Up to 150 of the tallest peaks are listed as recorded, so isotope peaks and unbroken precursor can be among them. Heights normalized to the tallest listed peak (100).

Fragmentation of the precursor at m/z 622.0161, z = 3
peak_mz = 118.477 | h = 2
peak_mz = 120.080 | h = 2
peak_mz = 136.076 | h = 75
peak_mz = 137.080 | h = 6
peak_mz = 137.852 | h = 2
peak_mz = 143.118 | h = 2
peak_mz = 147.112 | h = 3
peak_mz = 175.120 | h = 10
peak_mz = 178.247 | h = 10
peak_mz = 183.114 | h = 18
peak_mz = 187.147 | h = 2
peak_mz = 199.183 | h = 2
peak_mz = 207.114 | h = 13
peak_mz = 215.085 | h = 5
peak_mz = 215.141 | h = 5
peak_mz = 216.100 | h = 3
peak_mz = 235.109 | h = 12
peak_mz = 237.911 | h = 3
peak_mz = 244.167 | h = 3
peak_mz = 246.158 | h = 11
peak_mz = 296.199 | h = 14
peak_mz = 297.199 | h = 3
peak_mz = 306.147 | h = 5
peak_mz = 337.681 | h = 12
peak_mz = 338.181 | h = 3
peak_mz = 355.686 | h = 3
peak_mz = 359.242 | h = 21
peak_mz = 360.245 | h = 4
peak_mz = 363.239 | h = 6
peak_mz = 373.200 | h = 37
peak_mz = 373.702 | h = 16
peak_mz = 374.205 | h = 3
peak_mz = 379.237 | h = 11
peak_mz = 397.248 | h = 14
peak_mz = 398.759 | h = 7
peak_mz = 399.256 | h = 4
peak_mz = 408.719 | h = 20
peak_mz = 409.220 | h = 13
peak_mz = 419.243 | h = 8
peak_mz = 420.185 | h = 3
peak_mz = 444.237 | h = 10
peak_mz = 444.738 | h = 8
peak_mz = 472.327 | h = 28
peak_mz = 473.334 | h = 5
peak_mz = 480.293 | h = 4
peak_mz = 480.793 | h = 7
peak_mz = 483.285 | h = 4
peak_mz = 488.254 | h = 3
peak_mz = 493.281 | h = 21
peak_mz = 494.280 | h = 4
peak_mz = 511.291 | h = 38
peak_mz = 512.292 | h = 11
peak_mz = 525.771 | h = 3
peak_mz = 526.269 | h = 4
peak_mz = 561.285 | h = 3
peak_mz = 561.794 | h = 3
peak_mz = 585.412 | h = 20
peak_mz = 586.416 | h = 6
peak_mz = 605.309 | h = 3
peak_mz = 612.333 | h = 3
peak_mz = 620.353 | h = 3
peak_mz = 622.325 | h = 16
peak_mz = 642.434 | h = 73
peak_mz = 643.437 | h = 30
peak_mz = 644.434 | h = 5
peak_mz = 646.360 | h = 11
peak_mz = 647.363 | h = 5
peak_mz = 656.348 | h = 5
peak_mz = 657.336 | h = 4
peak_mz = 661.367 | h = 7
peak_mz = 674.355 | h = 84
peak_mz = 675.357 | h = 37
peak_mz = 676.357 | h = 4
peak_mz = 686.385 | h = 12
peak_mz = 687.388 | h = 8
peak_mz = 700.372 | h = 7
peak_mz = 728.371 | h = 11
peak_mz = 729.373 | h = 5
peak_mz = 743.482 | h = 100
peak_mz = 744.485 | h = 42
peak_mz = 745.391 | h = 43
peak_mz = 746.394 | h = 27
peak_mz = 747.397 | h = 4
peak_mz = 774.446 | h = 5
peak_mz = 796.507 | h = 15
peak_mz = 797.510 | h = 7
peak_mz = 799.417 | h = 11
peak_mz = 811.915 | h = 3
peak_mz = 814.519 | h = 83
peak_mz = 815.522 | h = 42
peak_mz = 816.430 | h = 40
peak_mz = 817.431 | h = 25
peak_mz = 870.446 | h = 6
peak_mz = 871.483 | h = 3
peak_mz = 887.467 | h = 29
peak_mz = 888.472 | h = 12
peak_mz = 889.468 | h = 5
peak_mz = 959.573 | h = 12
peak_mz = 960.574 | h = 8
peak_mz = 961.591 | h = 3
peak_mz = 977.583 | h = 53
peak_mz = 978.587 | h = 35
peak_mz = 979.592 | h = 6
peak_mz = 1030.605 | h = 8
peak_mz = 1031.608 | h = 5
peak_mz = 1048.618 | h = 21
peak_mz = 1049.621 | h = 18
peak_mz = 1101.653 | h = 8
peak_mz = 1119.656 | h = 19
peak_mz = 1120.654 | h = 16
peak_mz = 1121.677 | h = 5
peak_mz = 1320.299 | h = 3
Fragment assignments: 175.120 y1, 246.158 y2, 359.242 y3, 472.327 y4, 585.412 y5, 642.434 y6, 743.482 y7, 814.519 y8, 977.583 y9, 1048.618 y10, 1119.656 y11, 183.114 b2, 296.199 b3, 397.248 b4, 511.291 b5, 674.355 b6, 745.391 b7, 816.430 b8, 887.467 b9, 363.239 y7-H2O²⁺, 796.507 y8-H2O, 398.759 y8-H2O²⁺, 959.573 y9-H2O, 480.293 y9-H2O²⁺, 1030.605 y10-H2O, 1101.653 y11-H2O, 379.237 b4-H2O, 493.281 b5-H2O, 656.348 b6-H2O, 728.371 b7-NH3, 870.446 b9-NH3, 646.360 a6, 187.147 LT-CO internal, 207.114 YA-CO internal, 215.141 LT internal, 216.100 TN internal, 235.109 YA internal, 306.147 YAA internal, 136.076 Y immonium, 137.080 Y immonium 13C, 360.245 y3 13C, 399.256 y8-H2O²⁺ 13C, 473.334 y4 13C, 494.280 b5-H2O 13C, 512.292 b5 13C, 586.416 y5 13C, 643.437 y6 13C, 647.363 a6 13C, 675.357 b6 13C, 676.357 b6 13C2, 729.373 b7-NH3 13C, 744.485 y7 13C, 746.394 b7 13C, 747.397 b7 13C2, 797.510 y8-H2O 13C, 815.522 y8 13C, 817.431 b8 13C, 888.472 b9 13C, 889.468 b9 13C2, 960.574 y9-H2O 13C, 978.587 y9 13C, 979.592 y9 13C2, 1031.608 y10-H2O 13C, 1049.621 y10 13C, 1120.654 y11 13C
Hits:
  [+26.0157]-VGLTNYAAAYATGLLLAR 0.90
Backbone bonds with an ion: 16 of 17
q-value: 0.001

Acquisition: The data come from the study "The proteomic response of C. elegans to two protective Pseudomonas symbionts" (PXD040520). Organism(s): Caenorhabditis elegans. Experimental condition: material: whole body; genotype: wild type; treatment: Pseudomonas lurida MYb11; time: 12 h post L4 (young adult); medium: peptone-free medium plates. Protein digestion was performed with trypsin. Fragmentation by HCD; spectra measured on Orbitrap Fusion Lumos.